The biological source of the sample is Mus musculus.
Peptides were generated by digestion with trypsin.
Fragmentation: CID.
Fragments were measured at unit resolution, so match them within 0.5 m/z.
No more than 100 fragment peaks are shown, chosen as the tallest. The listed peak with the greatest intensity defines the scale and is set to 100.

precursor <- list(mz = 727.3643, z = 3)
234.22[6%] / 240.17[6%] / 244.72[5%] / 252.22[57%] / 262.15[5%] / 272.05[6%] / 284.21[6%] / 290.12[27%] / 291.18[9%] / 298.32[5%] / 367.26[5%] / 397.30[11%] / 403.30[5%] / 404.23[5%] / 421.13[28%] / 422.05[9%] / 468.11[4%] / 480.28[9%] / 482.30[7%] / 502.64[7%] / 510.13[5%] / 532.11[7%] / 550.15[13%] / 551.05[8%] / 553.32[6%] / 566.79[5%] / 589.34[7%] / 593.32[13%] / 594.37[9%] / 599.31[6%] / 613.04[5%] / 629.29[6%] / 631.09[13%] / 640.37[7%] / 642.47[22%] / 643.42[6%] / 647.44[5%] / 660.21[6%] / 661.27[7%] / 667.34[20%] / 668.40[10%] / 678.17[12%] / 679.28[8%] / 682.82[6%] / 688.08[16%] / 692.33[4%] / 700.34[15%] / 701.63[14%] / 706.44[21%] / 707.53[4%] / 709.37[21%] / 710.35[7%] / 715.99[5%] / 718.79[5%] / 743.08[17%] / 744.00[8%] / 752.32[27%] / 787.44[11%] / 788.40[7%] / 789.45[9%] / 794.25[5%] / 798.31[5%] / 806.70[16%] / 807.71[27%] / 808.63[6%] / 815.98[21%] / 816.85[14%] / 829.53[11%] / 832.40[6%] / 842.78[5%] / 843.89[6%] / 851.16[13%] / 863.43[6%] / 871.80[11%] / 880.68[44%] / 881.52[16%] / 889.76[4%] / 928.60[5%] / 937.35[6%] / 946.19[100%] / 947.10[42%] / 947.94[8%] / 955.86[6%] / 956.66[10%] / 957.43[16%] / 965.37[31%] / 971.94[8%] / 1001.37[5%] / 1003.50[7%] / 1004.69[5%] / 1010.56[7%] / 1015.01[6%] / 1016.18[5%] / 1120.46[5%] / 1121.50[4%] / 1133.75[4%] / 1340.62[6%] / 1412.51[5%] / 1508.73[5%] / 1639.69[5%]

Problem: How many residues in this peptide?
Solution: 17 amino acid residues.

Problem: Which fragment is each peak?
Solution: 252.22 y2+ +VK[+6.0201] | 367.26 y3+ +D | 480.28 y4+ +L | 593.32 y5+ +L | 706.44 y6+ +I | 566.79 y9++ +EYK[+6.0201] | 688.08 y11++ +NQ | 752.32 y12++ +Q | 815.98 y13++ +Q | 880.68 y14++ +E | 946.19 y15++ +M | 1010.56 y16++ +E | 290.12 b2+ +C[+57.0215]E | 421.13 b3+ +M | 550.15 b4+ +E | 678.17 b5+ +Q | 589.34 b9++ | 1340.62 b10+ +Y | 851.16 b13++ +K[+6.0201]IL | 965.37 b15++ +LD | 234.22 y2-H2O+ | 743.08 y12-H2O++ | 272.05 b2-H2O+ | 532.11 b4-H2O+ | 660.21 b5-H2O+ | 262.15 a2+ | 631.09 y10++ or y15+++ | 422.05 b3+ iso1 | 707.53 y6+ iso1

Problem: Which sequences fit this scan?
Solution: C[+57.0215]EMEQQNQEYK[+6.0201]ILLDVK[+6.0201] (secure)

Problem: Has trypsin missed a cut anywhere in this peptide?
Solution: Count: 0.

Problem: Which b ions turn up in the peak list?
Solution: b2, b3, b4, b5, b9, b10, b13 and b15.

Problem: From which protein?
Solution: Keratin, type I cytoskeletal 14 (Krt14, Q61781), residues 395 to 411 (shared; other genes: 4).